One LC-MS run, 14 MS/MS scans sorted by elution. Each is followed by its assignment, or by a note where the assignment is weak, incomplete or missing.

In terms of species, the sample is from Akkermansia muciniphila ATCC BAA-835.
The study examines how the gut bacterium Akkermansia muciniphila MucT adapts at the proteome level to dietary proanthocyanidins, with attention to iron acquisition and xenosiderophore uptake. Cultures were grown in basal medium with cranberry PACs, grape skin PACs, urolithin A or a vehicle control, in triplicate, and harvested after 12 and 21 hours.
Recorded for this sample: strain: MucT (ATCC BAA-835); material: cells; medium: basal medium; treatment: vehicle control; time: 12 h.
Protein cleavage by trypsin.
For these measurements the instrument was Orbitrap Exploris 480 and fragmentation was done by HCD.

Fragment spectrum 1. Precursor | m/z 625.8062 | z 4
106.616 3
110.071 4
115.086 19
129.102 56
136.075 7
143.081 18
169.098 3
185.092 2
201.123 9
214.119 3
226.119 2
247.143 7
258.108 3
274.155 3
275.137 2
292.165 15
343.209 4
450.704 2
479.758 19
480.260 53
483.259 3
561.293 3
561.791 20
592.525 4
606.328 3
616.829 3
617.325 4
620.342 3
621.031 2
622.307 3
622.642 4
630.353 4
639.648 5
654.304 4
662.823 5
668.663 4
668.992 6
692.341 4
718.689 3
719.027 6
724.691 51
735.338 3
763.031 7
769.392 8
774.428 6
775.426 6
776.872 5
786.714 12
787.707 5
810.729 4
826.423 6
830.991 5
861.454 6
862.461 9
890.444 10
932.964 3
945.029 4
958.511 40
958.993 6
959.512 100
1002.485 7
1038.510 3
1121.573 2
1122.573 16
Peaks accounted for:
ion	m/z
y5	654.304
y11²⁺	662.823
y13²⁺	776.872
y14²⁺	826.423
y15²⁺	890.444
y16³⁺	639.648
y17²⁺	1002.485
y17³⁺	668.663
y18³⁺	692.341
y19³⁺	724.691
y20³⁺	763.031
y21³⁺	786.714
b2	143.081
b3	214.119
b20³⁺	668.992
a2	115.086
internal AAD	258.108
immonium H	110.071
Peptide call: AAADPASHQVDIALTRNDGTC[Propionamide]FR (prob. 65%)

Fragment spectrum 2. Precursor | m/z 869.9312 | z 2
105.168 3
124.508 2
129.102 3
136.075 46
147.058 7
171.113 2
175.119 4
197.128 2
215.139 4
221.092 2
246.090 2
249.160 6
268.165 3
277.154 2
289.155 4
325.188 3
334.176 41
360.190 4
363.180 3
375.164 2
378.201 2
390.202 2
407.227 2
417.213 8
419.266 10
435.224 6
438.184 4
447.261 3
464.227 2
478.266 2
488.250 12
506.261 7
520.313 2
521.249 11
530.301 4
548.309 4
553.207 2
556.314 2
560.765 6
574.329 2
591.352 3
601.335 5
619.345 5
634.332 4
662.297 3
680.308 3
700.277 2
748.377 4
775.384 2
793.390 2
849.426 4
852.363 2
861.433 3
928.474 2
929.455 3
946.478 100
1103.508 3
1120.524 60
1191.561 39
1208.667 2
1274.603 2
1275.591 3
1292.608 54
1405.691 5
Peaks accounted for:
ion	m/z
y1	175.119
y3	363.180
y4	464.227
y5	521.249
y6	634.332
y7	748.377
y8	849.426
y9	946.478
y10	1120.524
y10²⁺	560.765
y11	1191.561
y12	1292.608
y13	1405.691
b2	171.113
b3	334.176
b4	447.261
b5	548.309
b6	619.345
b7	793.390
y9-H2O	928.474
y9-NH3	929.455
y12-H2O	1274.603
y12-NH3	1275.591
b5-H2O	530.301
b6-H2O	601.335
b7-H2O	775.384
a4	419.266
a5	520.313
a6	591.352
internal IT-H2O	197.128
internal IT	215.139
internal GY	221.092
internal AC[Propionamide]	246.090
internal YI-CO	249.160
internal YI	277.154
internal YIT-H2O	360.190
internal YIT	378.201
internal GYIT	435.224
immonium Y	136.075
Peptide call: LGYITAC[Propionamide]PTNLGTGMR (prob. 80%); LGYLTAC[Propionamide]PTNLGTGMR (prob. 5%)
The sequence fits with Ile and with Leu.

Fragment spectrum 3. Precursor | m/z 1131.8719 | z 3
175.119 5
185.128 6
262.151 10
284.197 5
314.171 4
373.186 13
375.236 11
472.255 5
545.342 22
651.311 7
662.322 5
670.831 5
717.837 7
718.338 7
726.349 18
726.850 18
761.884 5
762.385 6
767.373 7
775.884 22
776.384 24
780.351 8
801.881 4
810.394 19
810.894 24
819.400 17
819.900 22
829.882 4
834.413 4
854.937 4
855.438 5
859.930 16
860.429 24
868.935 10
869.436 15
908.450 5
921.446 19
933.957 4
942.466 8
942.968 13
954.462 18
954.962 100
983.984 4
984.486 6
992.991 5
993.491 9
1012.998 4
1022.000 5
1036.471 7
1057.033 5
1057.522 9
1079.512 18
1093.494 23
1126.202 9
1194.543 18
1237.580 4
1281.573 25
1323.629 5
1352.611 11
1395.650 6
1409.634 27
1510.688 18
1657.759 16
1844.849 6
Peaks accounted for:
ion	m/z
y1	175.119
y2	262.151
y3	375.236
y5	545.342
y7	834.413
y8	921.446
y9	1036.471
y10	1093.494
y11	1194.543
y12	1281.573
y13	1352.611
y14	1409.634
y15	1510.688
y16	1657.759
b2	185.128
b3	314.171
b6	651.311
b7	780.351
b8	908.450
b10	1079.512
b12	1323.629
b12²⁺	662.322
b13²⁺	726.349
b14²⁺	775.884
b15²⁺	819.400
b16²⁺	868.935
b17²⁺	942.466
b18²⁺	992.991
b13-NH3²⁺	717.837
b14-NH3²⁺	767.373
b15-H2O²⁺	810.394
b15-NH3²⁺	810.894
b16-H2O²⁺	859.930
b16-NH3²⁺	860.429
b17-NH3²⁺	933.957
b18-H2O²⁺	983.984
b18-NH3²⁺	984.486
b19-NH3²⁺	1012.998
precursor-NH3³⁺	1126.202
internal GIL	284.197
internal PFQ	373.186
internal PFQV	472.255
b13-NH3²⁺+i	718.338
b13²⁺+i	726.850
b14²⁺+i	776.384
b15²⁺+i	819.900
b16²⁺+i	869.436
b17²⁺+i	942.968
b18²⁺+i	993.491
Peptide call: IAEAEHEKGNPFQVSVFTGASTGDSC[Propionamide]DGILSR (prob. 75%)

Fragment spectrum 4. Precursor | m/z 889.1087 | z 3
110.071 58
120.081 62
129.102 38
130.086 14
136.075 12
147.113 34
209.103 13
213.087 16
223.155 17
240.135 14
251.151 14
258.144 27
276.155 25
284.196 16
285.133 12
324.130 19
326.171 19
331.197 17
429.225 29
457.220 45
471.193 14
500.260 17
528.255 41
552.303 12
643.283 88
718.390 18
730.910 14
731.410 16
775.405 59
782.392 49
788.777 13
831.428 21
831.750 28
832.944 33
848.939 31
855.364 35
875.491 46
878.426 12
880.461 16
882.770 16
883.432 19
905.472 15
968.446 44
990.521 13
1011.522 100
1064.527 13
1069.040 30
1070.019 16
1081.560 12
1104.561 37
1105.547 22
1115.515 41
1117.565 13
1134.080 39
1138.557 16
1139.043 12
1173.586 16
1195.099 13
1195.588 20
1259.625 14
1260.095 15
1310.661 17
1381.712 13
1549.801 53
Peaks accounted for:
ion	m/z
y1	147.113
y2	276.155
y4	552.303
y8	1081.560
y11	1381.712
y13	1549.801
y13²⁺	775.405
y14²⁺	848.939
y17²⁺	1011.522
y18²⁺	1069.040
y19²⁺	1104.561
y20³⁺	782.392
b4	457.220
b5	528.255
b6	643.283
b8	855.364
b9	968.446
b10	1115.515
y1-H2O	129.102
y1-NH3	130.086
y2-H2O	258.144
a4	429.225
a5	500.260
precursor-H2O³⁺	882.770
internal HA	209.103
internal DP	213.087
internal PAA	240.135
internal FH	285.133
internal HAD	324.130
internal PDI	326.171
immonium H	110.071
immonium F	120.081
immonium Y	136.075
Peptide call: TAFHADPDIFPAATQFRPEYIEK picked at isotope +1 (prob. 99%)
Monoisotopic mass: 2663.3020 Da
Explained intensity: 66%
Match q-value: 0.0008
Source protein: DNA topoisomerase (ATP-hydrolyzing) (Amuc_1194, B2URD4)
Organism: Akkermansia muciniphila
Stretches of unproven order: T1-F3, P7-D8, P11-A12, A13-Q15, F16-E19, Y20-I21

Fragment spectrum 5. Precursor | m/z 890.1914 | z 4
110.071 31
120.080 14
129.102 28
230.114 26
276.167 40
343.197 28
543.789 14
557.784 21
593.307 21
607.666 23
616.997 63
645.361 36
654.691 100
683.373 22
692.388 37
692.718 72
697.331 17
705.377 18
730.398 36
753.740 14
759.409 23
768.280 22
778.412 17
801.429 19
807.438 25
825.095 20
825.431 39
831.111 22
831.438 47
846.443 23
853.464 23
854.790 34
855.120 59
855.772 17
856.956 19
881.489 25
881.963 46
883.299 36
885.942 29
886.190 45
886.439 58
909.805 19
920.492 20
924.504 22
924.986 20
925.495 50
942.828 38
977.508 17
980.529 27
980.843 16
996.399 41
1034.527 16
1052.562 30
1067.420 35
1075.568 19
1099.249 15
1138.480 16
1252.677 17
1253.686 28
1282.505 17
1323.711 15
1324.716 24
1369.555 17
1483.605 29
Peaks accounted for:
ion	m/z
y8	768.280
y9	883.299
y10	996.399
y11	1067.420
y12	1138.480
y14	1282.505
y15	1369.555
y16	1483.605
b8	920.492
b9	977.508
b10²⁺	557.784
b11²⁺	593.307
b17²⁺	924.986
b17³⁺	616.997
b18³⁺	654.691
b19³⁺	692.388
b20³⁺	730.398
b21³⁺	759.409
b22³⁺	778.412
b23³⁺	807.438
b24³⁺	831.111
b25³⁺	854.790
y1-H2O	129.102
b2-NH3²⁺	120.080
precursor-NH3⁴⁺	885.942
internal SAA	230.114
internal SAAL	343.197
immonium H	110.071
b19³⁺+i	692.718
b25³⁺+i	855.120
precursor-NH3⁴⁺+i	886.190
precursor-NH3⁴⁺+2i	886.439
Peptide call: RVTGYTLEGHAKDGIIHLINSGSAALDGCM[Oxidation]ACT[Dehydrated]GK (prob. 35%)

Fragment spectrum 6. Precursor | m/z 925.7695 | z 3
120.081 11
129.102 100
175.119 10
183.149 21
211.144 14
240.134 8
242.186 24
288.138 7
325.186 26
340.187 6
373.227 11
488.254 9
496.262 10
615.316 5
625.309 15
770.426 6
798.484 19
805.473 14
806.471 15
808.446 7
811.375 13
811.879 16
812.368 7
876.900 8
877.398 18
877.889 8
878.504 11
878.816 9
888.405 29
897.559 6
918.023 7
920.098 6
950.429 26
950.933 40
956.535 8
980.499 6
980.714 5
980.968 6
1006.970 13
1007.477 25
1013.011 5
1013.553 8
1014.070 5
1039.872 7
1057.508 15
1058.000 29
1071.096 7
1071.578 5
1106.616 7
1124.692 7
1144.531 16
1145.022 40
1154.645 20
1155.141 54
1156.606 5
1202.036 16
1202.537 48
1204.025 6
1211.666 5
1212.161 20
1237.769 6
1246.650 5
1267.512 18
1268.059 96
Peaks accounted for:
ion	m/z
y1	175.119
y10²⁺	625.309
y14²⁺	811.375
y15²⁺	876.900
y16²⁺	950.429
y17²⁺	1006.970
y19²⁺	1144.531
y20²⁺	1202.036
b2	242.186
b3	373.227
b4	488.254
b15²⁺	877.889
precursor-NH3³⁺	920.098
immonium F	120.081
y14²⁺+i	811.879
y15²⁺+i	877.398
y16²⁺+i	950.933
y17²⁺+i	1007.477
y19²⁺+i	1145.022
Peptide call: LKMDC[Propionamide]TIFMGAEDVERQSMNVMR (prob. 75%)

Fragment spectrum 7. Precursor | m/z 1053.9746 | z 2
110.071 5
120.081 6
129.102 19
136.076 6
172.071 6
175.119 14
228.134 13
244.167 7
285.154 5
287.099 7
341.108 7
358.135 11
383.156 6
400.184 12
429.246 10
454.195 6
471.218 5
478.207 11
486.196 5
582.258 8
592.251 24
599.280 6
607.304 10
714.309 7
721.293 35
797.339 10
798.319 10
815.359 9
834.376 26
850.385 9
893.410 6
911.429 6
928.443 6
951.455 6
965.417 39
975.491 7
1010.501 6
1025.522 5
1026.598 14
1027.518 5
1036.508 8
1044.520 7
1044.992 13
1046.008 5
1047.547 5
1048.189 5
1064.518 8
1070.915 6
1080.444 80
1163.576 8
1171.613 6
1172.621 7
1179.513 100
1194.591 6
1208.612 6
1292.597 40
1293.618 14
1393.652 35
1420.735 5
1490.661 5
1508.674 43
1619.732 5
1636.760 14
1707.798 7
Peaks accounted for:
ion	m/z
y1	175.119
y3	478.207
y4	592.251
y5	721.293
y6	834.376
y7	965.417
y8	1080.444
y9	1179.513
y10	1292.597
y11	1393.652
y12	1508.674
b2	228.134
b3	285.154
b4	400.184
b5	471.218
b6	599.280
b7	714.309
b8	815.359
b9	928.443
b10	1027.518
y12-H2O	1490.661
b4-NH3	383.156
b5-NH3	454.195
b6-NH3	582.258
b8-H2O	797.339
b8-NH3	798.319
internal NG	172.071
internal NGD	287.099
internal NGDA	358.135
Peptide call: LNGDAQDTIVDMLENC[Propionamide]ER (prob. 75%)

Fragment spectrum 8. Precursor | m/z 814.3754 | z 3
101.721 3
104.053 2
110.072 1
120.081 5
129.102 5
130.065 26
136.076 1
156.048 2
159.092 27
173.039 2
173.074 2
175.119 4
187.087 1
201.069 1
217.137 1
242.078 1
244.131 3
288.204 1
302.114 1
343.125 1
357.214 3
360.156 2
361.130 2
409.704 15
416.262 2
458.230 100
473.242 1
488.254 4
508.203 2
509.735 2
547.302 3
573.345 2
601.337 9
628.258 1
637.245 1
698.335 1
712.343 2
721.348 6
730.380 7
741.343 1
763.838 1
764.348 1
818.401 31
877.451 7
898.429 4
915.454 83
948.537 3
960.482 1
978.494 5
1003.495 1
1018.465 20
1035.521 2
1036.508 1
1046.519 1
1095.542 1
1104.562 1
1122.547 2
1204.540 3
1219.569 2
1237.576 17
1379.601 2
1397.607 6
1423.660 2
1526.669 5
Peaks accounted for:
ion	m/z
y1	175.119
y2	288.204
y3	416.262
y4	547.302
y5	721.348
y6	818.401
y6²⁺	409.704
y7	915.454
y7²⁺	458.230
y8	1018.465
y8²⁺	509.735
y9	1204.540
b2	244.131
b3	357.214
b4	488.254
b5	601.337
b6	730.380
b7	877.451
b8	978.494
b9	1035.521
b10	1122.547
b11	1237.576
b12	1423.660
b13	1526.669
b13²⁺	763.838
y7-NH3	898.429
b8-H2O	960.482
b11-H2O	1219.569
a5	573.345
internal CP-CO	173.074
internal CP	201.069
internal DW	302.114
internal DLM	360.156
internal DLMI	473.242
internal PPC[Propionamide]MQ	628.258
internal PPC[Propionamide]MQL	741.343
immonium M	104.053
immonium F	120.081
immonium W	159.092
Peptide call: KDLMIEFTGSDWCPPC[Propionamide]MQLR (prob. 90%)
Monoisotopic mass: 2440.1048 Da
Explained intensity: 85%
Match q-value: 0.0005
Source protein: Thioredoxin domain (Amuc_0147, B2ULU7)
Organism: Akkermansia muciniphila
Stretches of unproven order: K1-D2

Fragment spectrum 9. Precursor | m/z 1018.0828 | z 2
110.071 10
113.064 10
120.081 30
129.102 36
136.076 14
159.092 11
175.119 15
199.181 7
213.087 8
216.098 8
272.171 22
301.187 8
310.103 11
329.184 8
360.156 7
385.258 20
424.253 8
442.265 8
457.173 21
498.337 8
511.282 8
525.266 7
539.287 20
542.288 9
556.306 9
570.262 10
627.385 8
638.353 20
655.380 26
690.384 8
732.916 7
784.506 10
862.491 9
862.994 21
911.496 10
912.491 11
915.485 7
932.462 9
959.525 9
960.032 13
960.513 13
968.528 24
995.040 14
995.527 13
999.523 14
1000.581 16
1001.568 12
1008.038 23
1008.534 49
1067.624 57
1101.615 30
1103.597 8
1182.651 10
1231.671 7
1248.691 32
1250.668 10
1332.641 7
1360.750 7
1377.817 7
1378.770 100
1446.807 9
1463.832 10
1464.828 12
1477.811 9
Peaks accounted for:
ion	m/z
y1	175.119
y7	784.506
y10	1067.624
y11	1182.651
y13	1378.770
b3	216.098
b4	329.184
b5	442.265
b6	556.306
b7	655.380
y13-H2O	1360.750
b5-H2O	424.253
b6-NH3	539.287
b7-NH3	638.353
a4	301.187
a7	627.385
Peptide call: SAGLLNVPVDPEGALQIALR picked at isotope +2 (prob. 90%)
Monoisotopic mass: 2032.1317 Da
Explained intensity: 33%
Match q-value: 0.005
Source protein: Holliday junction branch migration complex subunit RuvB (ruvB, B2UPI9)
Organism: Akkermansia muciniphila
Stretches of unproven order: S1-G3, P8-V9, P11-G13, A14-L19

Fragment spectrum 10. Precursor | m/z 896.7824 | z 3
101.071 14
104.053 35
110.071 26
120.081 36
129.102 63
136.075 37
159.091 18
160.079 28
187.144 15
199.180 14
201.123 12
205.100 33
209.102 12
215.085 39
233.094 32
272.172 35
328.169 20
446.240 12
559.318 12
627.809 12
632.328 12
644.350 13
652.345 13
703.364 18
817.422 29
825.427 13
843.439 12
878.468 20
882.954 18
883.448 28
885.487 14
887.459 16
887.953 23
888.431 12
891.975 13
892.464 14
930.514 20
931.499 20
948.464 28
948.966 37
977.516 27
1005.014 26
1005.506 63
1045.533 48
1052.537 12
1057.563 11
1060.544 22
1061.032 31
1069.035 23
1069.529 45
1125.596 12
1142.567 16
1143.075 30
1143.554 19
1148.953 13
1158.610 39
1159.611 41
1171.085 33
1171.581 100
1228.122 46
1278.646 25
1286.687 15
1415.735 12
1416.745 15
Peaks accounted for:
ion	m/z
y5	632.328
y6	703.364
y7	817.422
y8	930.514
y9	1045.533
y10	1158.610
y11	1286.687
y12	1415.735
y14²⁺	825.427
y15²⁺	882.954
y16²⁺	948.464
y17²⁺	1005.014
y18²⁺	1069.035
y19²⁺	1142.567
y20²⁺	1171.085
b2	233.094
b2-H2O	215.085
b3-H2O	328.169
a2	205.100
internal LGFQ	446.240
immonium Q	101.071
immonium M	104.053
immonium F	120.081
immonium Y	136.075
y15²⁺+i	883.448
y16²⁺+i	948.966
y18²⁺+i	1069.529
y19²⁺+i	1143.075
y10+i	1159.611
y20²⁺+i	1171.581
y12+i	1416.745
Peptide call: MTLGFQLMDAYEKIDLNAQELSR picked at isotope +2 (prob. 98%)
Monoisotopic mass: 2685.3142 Da
Explained intensity: 56%
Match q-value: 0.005
Source protein: Anion transporter (Amuc_0859, B2UQF7)
Organism: Akkermansia muciniphila
Stretches of unproven order: M1-T2, A10-Y11, Q19-R23

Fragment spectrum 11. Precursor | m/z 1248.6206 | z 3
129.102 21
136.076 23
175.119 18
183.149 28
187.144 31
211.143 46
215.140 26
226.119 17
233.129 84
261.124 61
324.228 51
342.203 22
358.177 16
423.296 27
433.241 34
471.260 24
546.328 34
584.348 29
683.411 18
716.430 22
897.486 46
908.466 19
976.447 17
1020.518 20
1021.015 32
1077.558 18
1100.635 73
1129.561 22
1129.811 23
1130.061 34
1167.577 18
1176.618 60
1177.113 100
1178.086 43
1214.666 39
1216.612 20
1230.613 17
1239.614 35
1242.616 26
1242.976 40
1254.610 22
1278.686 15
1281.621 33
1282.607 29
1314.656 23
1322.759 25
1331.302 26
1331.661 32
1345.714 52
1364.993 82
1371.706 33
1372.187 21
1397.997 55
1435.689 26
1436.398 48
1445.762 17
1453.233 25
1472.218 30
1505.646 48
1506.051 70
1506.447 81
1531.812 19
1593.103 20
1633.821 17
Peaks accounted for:
ion	m/z
y4	433.241
y5	546.328
y7	716.430
y11	1100.635
y12	1214.666
y13	1345.714
y15	1531.812
b9	1167.577
b10	1281.621
y1-H2O	129.102
b8-H2O	1020.518
immonium Y	136.076
Peptide call: IYDRLFTEENPDAAEEGFLSVMNPSSLAVITNAK picked at isotope +2 (prob. 85%)
Monoisotopic mass: 3740.8244 Da
Explained intensity: 18%
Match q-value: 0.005
Source protein: Glutamine--tRNA ligase (glnS, B2UNE7)
Organism: Akkermansia muciniphila
Stretches of unproven order: I1-E9, P11-L19, S20-V21, P24-L27, A28-V29, T31-K34

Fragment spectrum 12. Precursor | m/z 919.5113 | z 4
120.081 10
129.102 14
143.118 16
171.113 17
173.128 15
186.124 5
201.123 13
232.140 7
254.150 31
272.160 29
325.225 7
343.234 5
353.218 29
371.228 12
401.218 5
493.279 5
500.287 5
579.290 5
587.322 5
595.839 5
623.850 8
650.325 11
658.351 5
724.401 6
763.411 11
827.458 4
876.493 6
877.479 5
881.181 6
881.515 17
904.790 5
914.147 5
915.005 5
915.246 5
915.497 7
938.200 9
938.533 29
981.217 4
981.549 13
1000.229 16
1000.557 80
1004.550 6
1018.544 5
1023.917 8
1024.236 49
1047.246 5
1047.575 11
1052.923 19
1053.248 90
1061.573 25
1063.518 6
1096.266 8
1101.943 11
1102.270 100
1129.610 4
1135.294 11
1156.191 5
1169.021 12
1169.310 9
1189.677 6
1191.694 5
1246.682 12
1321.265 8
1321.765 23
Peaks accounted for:
ion	m/z
y2	232.140
y5	579.290
y6	650.325
y7	763.411
y8	876.493
y9	1004.550
y10	1061.573
y11	1189.677
y12	1246.682
y12²⁺	623.850
y25²⁺	1321.265
y25³⁺	881.181
y27³⁺	938.200
y28³⁺	981.217
y29³⁺	1000.229
y31³⁺	1052.923
y32³⁺	1101.943
b2	171.113
b3	272.160
b4	371.228
b3-H2O	254.150
b4-H2O	353.218
b5-H2O	500.287
b6-H2O	587.322
b7-H2O	658.351
a2	143.118
a4	343.234
precursor-NH3⁴⁺	915.005
immonium F	120.081
y25³⁺+i	881.515
y27³⁺+i	938.533
y28³⁺+i	981.549
y29³⁺+i	1000.557
y32³⁺+i	1102.270
y25²⁺+i	1321.765
Peptide call: AVTVFSAGEGNPYASIRIPALLSIGKGQLLAFAEGR picked at isotope +1 (prob. 80%)

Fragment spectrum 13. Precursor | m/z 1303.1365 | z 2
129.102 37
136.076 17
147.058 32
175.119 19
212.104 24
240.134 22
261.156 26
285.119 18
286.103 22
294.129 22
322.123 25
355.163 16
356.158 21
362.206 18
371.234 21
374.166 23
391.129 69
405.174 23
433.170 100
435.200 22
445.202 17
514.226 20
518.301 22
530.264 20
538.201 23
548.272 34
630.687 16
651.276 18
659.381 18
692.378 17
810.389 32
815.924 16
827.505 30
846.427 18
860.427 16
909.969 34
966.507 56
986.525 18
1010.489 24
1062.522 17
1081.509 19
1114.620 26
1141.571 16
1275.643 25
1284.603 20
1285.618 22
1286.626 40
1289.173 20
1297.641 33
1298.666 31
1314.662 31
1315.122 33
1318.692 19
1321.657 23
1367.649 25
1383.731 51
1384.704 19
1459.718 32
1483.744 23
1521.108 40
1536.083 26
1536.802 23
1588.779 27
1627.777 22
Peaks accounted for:
ion	m/z
y4	362.206
y8	810.389
y10	1010.489
y11	1081.509
y16	1627.777
b5	548.272
b9	846.427
y1-H2O	129.102
b5-H2O	530.264
immonium Y	136.076
Peptide call: ADTFLIGGAMANTFLAAEGYDLGASK picked at isotope +1 (prob. 70%)

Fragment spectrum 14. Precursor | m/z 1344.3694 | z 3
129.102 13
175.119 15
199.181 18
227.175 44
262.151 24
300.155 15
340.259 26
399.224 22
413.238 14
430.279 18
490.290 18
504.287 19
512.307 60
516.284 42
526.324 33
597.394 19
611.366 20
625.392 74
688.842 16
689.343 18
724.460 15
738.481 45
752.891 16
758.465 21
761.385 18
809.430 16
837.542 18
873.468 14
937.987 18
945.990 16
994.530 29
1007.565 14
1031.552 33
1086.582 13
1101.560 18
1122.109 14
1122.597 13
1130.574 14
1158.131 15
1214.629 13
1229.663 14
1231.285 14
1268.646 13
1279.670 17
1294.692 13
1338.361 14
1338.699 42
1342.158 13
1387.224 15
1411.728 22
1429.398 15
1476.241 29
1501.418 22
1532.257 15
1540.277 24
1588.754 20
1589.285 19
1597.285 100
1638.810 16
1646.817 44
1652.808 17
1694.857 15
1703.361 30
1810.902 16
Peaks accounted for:
ion	m/z
y1	175.119
y6	758.465
y9	1031.552
y9²⁺	516.284
y12²⁺	688.842
y13²⁺	752.891
y14²⁺	809.430
y15²⁺	873.468
y16²⁺	937.987
y17²⁺	994.530
y19²⁺	1086.582
y20²⁺	1122.109
y22²⁺	1214.629
y25²⁺	1411.728
y26²⁺	1476.241
y27²⁺	1540.277
y28²⁺	1597.285
y29²⁺	1646.817
y30²⁺	1703.361
y34³⁺	1268.646
b2	227.175
b3	340.259
b5	526.324
b6	625.392
b7	738.481
b8	837.542
y28-NH3²⁺	1588.754
y30-NH3²⁺	1694.857
b12-NH3	1294.692
a2	199.181
precursor-NH3³⁺	1338.361
internal LAD	300.155
internal LADV	399.224
internal LLAD	413.238
y12²⁺+i	689.343
precursor-NH3³⁺+i	1338.699
Peptide call: LLLADVLVNQECYQNAAAILEQLKTEDGTDSNRLIR picked at isotope +1 (prob. 99%)
Monoisotopic mass: 4029.0841 Da
Explained intensity: 65%
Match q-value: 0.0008
Source protein: TPR repeat-containing protein (Amuc_0466, B2UNJ2)
Organism: Akkermansia muciniphila
Stretches of unproven order: A4-D5, C12-Q14, N15-A16, A18-I19, T25-D27, G28-D30, S31-I35